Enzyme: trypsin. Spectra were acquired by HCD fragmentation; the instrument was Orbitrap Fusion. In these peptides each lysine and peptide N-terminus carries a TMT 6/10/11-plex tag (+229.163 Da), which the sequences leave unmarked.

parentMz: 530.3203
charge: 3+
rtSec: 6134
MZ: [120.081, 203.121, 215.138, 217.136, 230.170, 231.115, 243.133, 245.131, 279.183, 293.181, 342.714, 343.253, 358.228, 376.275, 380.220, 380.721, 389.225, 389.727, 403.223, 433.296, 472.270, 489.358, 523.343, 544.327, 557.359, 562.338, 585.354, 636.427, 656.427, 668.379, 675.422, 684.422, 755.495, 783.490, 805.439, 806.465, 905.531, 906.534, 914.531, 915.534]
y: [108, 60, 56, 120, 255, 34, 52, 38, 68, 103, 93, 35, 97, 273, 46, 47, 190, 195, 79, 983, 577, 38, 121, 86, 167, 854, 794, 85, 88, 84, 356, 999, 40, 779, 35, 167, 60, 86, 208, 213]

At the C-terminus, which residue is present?
K = lysine.

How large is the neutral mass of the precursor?
1587.939 Da, the result of (m/z minus 1.00728) times 3.

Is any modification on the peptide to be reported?
No.

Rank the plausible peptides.
- QNLVVMLEGK (prob. 0.99)

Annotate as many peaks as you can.
203.121: int(VM-CO) | 215.138: int(LE-CO) | 217.136: int(ML-CO) | 230.170: whole tag | 231.115: int(VM) | 243.133: int(LE) | 245.131: int(ML) | 358.228: b1 | 376.275: y1 | 433.296: y2 | 472.270: b2 | 544.327: y3-H2O | 557.359: a3 | 562.338: y3 | 585.354: b3 | 656.427: a4 | 675.422: y4 | 684.422: b4 | 755.495: a5 | 783.490: b5 | 806.465: y5 | 905.531: y6 | 914.531: b6 | 915.534: b6 isotope

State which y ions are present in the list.
y1, y2, y3, y4, y5 and y6.

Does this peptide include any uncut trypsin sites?
No.

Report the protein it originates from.
polyribonucleotide nucleotidyltransferase (PNPase, Q5U1D1), residues 220 to 229.

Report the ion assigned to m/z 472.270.
mz=472.270; ion=b2; description=the first 2 residues (QN), charge 1+